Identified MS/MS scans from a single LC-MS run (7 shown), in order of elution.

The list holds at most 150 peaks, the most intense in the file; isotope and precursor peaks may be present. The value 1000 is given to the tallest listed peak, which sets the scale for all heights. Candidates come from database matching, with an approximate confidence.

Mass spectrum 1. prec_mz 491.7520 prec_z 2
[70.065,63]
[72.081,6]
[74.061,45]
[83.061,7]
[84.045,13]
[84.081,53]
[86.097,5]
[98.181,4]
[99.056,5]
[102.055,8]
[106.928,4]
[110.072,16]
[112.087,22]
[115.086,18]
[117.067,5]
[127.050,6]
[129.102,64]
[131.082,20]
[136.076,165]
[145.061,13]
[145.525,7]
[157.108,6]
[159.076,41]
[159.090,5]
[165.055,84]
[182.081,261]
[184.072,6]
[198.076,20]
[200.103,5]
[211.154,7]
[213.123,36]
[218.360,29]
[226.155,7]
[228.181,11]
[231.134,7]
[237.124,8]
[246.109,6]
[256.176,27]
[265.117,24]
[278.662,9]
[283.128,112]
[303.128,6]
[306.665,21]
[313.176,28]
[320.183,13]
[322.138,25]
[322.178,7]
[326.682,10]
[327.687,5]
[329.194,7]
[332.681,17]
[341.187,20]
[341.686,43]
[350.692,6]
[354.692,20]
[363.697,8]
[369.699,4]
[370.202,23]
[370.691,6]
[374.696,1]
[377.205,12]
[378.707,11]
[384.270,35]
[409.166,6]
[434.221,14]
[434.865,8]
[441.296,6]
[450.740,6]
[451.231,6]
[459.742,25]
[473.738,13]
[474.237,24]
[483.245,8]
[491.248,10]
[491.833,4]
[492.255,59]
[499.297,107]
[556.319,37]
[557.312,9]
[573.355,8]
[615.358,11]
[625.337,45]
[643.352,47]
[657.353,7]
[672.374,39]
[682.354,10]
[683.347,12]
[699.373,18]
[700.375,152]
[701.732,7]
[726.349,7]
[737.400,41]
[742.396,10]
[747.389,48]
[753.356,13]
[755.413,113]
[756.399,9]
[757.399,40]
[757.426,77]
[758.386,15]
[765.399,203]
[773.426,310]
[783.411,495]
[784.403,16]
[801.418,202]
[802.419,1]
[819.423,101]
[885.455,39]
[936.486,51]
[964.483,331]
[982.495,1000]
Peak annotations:
982.495: prec
783.411: b8-H2O
773.426: a8
182.081: y1
801.418: b8
136.076: imm Y
700.375: b7
283.128: y2
499.297: b4
84.081: imm K-NH3
643.352: b6
625.337: b6-H2O
74.061: imm T
341.686: b7-H2O++
672.374: a7
556.319: b5
384.270: b3
313.176: b6-H2O++
256.176: b2
322.138: y3-H2O
265.117: y2-H2O
112.087: imm R-NH3
683.347: b7-NH3
228.181: a2
615.358: a6
278.662: b5++
322.178: b6++
303.128: int GSGT
72.081: imm V
350.692: b7++
246.109: int SGT
409.166: y4-H2O
802.419: b8 isotope
Peptide: RVKDGSGTY
Reliability: confident, 99%
Next best: none found
Measured neutral mass: 981.489 Da

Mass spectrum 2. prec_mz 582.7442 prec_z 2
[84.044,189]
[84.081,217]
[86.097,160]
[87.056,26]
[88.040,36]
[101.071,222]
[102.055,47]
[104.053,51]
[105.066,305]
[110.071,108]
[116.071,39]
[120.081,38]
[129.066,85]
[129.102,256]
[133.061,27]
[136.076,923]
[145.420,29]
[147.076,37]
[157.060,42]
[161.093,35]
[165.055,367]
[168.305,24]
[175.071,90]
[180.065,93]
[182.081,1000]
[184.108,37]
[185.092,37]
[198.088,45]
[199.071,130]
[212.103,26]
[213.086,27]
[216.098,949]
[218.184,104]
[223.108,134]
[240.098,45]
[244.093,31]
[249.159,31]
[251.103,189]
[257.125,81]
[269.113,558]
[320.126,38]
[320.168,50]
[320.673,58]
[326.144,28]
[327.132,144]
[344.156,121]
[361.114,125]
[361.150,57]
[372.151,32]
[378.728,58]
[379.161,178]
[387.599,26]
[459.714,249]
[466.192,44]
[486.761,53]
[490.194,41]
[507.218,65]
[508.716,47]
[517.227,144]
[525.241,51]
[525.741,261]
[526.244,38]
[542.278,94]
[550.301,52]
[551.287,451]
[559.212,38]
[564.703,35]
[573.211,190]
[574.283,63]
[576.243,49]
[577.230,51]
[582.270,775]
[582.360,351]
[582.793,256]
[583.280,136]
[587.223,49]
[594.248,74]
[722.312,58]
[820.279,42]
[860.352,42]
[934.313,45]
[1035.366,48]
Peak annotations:
182.081: y1
216.098: b2
136.076: imm Y
269.113: y2
101.071: imm Q
84.044: imm Q-NH3
251.103: y2-H2O
379.161: b3
199.071: b2-NH3
344.156: int SQQ
175.071: int SS
257.125: int QQ
594.248: b5
507.218: int QYSQ
722.312: b6
361.150: b3-H2O
577.230: b5-NH3
576.243: b5-H2O
198.088: b2-H2O
466.192: b4
157.060: int SS-H2O
147.076: int SS-CO
326.144: int SQQ-H2O
Peptide: SQYSQQSSSY
Reliability: confident, 99%
Next best: none found
Measured neutral mass: 1163.474 Da

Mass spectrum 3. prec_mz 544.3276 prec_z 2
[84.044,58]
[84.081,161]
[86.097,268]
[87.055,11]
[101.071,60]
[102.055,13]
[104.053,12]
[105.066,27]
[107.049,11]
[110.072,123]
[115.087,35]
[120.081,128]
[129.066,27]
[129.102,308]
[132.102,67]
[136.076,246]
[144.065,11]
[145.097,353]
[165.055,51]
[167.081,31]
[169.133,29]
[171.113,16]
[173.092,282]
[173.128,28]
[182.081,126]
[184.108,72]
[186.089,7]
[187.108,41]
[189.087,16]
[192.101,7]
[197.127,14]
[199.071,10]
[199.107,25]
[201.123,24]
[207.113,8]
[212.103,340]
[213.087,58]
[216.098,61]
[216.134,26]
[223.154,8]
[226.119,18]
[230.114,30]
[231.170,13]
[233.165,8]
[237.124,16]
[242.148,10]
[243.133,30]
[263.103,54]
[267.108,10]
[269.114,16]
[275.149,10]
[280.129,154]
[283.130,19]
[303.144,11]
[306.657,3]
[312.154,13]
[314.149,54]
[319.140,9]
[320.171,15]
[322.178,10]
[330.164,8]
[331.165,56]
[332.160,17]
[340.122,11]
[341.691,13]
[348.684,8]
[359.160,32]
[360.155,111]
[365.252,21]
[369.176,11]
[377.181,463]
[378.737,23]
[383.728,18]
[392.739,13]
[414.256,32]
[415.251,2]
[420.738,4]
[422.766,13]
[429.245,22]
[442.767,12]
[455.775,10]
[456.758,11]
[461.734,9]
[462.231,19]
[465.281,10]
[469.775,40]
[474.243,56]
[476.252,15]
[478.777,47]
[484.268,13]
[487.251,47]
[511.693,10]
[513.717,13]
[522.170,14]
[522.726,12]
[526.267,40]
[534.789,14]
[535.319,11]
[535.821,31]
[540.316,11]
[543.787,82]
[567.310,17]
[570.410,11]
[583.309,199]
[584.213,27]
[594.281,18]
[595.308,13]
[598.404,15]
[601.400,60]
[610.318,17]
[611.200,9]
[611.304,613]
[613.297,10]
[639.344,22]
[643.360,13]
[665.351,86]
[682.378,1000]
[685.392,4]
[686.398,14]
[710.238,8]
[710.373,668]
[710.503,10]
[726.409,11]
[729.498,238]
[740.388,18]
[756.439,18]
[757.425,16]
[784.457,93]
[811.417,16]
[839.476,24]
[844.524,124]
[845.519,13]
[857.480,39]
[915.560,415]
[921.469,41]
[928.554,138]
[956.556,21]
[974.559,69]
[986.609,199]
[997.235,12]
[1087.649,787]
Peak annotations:
1087.649: prec
915.560: y8
145.097: a2
173.092: b2
86.097: imm L/I
729.498: y6
986.609: y9
84.081: imm K-NH3
928.554: a9
844.524: y7
132.102: y1
601.400: y5
478.777: b9++
487.251: b5
469.775: b9-H2O++
857.480: b8
359.160: b4
414.256: y7-NH3++
535.821: prec-NH3++
216.134: a3
839.476: b8-H2O
429.245: b8++
956.556: b9
365.252: y6++
226.119: b3-H2O
756.439: b7
422.766: y7++
231.170: y2
643.360: b6
535.319: prec-H2O++
322.178: b6++
420.738: b8-NH3++
Peptide: TAADKRLTVL
Reliability: confident, 99%
Next best: none found
Measured neutral mass: 1086.641 Da
Probably mixed in: RYPGHVPNF, 2+, precursor 543.78. Ions: y2 280.129, b2 320.171, y3 377.181, b4 474.243, y4 476.252, b5 611.304, b6 710.373, b8 921.469

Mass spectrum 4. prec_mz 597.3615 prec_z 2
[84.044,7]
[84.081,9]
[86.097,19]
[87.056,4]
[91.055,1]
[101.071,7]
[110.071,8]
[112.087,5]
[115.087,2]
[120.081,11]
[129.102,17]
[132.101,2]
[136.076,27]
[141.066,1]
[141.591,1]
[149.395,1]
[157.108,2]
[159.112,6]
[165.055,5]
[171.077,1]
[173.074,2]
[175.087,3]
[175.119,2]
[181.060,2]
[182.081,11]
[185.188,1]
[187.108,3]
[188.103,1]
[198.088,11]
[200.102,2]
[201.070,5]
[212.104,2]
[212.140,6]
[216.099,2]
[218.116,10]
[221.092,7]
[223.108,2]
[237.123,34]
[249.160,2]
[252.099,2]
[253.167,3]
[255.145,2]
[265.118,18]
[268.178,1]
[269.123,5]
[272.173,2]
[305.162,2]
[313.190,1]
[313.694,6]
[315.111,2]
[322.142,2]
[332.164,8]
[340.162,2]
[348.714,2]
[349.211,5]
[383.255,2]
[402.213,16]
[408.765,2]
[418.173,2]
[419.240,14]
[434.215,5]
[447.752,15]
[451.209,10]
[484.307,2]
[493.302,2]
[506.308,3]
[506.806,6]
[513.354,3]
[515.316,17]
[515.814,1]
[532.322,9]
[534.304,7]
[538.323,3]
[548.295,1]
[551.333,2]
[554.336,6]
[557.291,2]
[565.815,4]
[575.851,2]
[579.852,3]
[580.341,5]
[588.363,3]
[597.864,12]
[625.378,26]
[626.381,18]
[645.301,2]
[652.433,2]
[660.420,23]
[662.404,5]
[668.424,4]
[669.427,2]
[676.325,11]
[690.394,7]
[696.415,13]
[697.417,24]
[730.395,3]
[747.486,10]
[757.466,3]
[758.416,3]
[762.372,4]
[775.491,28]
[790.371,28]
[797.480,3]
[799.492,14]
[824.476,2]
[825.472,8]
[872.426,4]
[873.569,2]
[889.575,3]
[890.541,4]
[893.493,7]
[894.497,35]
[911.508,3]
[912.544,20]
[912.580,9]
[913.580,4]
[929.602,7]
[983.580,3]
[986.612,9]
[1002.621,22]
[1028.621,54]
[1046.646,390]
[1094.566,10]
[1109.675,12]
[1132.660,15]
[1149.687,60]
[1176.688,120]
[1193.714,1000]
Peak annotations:
1193.714: prec
1028.621: b8
237.123: a2
775.491: b6
136.076: imm Y
660.420: y5
86.097: imm L/I
265.118: b2
402.213: y3-NH3
419.240: y3
799.492: y6-NH3
120.081: imm F
747.486: a6
84.081: imm K-NH3
912.580: y7-NH3
532.322: y4
929.602: y7
534.304: b4
112.087: imm R-NH3
662.404: b5
913.580: y7-NH3 isotope
588.363: prec-H2O++
757.466: b6-H2O
538.323: y8-NH3++
506.308: b8-NH3++
305.162: y2-NH3
408.765: y6++
Peptide: TYLRKIPRF
Reliability: fairly confident, 90%
Next best: none found
Measured neutral mass: 1192.708 Da

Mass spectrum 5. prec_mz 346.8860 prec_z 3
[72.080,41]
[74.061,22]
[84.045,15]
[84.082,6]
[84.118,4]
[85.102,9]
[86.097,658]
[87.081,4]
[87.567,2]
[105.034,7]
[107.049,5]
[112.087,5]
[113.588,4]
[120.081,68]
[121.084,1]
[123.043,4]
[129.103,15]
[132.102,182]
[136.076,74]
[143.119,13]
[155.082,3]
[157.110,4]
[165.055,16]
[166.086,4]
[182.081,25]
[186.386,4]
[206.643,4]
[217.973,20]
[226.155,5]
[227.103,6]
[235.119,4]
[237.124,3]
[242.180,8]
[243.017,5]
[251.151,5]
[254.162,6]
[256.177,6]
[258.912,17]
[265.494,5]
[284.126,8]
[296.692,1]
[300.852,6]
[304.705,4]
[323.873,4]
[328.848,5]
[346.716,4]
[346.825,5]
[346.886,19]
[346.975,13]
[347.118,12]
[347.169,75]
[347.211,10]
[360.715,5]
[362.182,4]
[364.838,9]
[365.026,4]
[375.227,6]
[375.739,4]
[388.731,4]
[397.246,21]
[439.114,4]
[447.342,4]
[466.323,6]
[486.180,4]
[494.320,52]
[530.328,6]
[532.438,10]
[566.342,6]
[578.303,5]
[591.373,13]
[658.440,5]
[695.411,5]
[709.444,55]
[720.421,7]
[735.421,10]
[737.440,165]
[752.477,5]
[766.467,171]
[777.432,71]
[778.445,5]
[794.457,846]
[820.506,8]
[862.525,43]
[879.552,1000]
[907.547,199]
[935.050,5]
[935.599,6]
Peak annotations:
879.552: a8
794.457: b7
86.097: imm L/I
907.547: b8
132.102: y1
766.467: a7
737.440: b6
777.432: b7-NH3
120.081: b2-NH3++
709.444: a6
494.320: b4-NH3
72.080: imm V
346.886: prec+++
84.045: imm E-H2O
591.373: b5-NH3
284.126: int PEG
720.421: b6-NH3
256.177: b2
227.103: int PE
360.715: b6-NH3++
112.087: imm R-NH3
388.731: b7-H2O++
304.705: b5++
206.643: b3++
Peptide: RVRVPEGLL
Reliability: fairly confident, 90%
Next best: none found
Measured neutral mass: 1037.636 Da

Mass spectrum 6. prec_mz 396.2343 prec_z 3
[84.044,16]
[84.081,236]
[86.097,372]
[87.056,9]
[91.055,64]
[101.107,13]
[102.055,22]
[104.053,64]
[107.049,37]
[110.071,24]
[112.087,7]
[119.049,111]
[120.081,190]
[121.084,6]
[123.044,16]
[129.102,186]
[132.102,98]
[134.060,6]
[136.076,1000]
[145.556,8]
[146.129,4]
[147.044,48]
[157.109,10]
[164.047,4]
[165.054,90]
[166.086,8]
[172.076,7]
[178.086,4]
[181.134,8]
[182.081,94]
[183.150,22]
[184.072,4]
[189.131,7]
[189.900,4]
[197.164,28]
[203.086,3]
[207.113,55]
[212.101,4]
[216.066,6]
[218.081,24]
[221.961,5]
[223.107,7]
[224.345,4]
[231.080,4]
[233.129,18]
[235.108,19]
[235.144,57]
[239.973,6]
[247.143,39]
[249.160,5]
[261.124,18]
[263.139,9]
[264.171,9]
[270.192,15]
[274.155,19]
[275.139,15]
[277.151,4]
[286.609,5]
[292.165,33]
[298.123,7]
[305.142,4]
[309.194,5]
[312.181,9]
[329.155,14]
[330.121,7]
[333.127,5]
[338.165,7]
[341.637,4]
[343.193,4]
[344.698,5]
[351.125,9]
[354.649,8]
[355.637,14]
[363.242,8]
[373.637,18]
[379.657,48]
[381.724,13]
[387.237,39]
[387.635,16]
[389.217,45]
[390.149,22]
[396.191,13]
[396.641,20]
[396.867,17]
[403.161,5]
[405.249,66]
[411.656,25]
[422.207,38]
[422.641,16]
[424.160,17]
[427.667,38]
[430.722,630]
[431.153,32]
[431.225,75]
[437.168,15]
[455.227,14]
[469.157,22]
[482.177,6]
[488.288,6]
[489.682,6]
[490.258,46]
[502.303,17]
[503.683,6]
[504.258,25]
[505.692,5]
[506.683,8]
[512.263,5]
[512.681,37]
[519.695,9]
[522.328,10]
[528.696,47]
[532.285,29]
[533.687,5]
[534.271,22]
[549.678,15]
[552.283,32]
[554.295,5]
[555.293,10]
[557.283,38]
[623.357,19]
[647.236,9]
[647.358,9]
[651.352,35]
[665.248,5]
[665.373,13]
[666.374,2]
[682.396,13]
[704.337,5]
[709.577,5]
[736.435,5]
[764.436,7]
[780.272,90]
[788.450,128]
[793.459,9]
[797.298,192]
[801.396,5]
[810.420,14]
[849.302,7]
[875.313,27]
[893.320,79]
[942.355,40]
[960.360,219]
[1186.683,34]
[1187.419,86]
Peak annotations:
136.076: imm Y
86.097: imm L/I
84.081: imm K-NH3
132.102: y1
405.249: b3
389.217: int PYK
387.237: b3-H2O
651.352: int PYKYV
1186.683: prec
292.165: b2
552.283: int PYKY
274.155: b2-H2O
502.303: b4
275.139: b2-NH3
455.227: int YKY
101.107: a1
522.328: y4
647.358: b5-H2O
264.171: a2
793.459: b6
554.295: int YKYV
Peptide: KYIPYKYVI
Reliability: confident, 99%
Next best: none found
Measured neutral mass: 1185.681 Da

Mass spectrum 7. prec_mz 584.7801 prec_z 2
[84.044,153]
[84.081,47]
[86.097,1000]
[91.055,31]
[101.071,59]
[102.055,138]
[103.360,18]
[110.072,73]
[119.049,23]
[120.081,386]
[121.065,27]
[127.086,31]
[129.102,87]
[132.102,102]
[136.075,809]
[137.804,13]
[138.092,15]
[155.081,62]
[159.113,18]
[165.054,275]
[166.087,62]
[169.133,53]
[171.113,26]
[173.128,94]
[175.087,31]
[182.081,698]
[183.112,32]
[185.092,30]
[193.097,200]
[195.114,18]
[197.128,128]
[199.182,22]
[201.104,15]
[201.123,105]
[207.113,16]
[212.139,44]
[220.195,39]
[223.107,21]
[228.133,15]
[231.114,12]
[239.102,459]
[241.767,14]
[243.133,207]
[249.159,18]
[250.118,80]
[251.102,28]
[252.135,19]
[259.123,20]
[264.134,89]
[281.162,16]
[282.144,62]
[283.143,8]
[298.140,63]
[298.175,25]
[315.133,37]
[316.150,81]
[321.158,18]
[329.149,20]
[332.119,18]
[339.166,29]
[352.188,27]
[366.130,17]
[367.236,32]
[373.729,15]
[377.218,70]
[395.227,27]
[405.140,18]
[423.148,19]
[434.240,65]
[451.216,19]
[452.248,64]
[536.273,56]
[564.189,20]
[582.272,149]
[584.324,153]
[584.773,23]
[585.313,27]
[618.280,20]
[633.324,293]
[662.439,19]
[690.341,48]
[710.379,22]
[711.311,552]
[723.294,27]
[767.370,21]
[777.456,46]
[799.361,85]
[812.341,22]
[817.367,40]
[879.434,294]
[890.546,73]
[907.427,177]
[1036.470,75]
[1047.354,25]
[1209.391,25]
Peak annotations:
86.097: imm L/I
136.075: imm Y
182.081: y1
239.102: y2
633.324: y6
201.123: b2
173.128: a2
264.134: int PPS-H2O
799.361: b8-H2O
316.150: b3
452.248: int PPSLG
298.140: b3-H2O
282.144: int PPS
155.081: int GP
536.273: y5
690.341: y7
817.367: b8
183.112: b2-H2O
127.086: int GP-CO
185.092: int PS
339.166: int GPPS
395.227: int PPSL
352.188: y3
171.113: int LG
298.175: int PSL
423.148: int SDYG
252.135: int GPP
195.114: int PP
366.130: int SDY
Peptide: LSDYGPPSLGY
Reliability: confident, 99%
Next best: none found
Measured neutral mass: 1167.546 Da

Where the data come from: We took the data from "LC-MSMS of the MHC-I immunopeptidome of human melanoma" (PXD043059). Sample from Homo sapiens. No digest: the peptides were measured without adding a protease. Source instrument: orbitrap.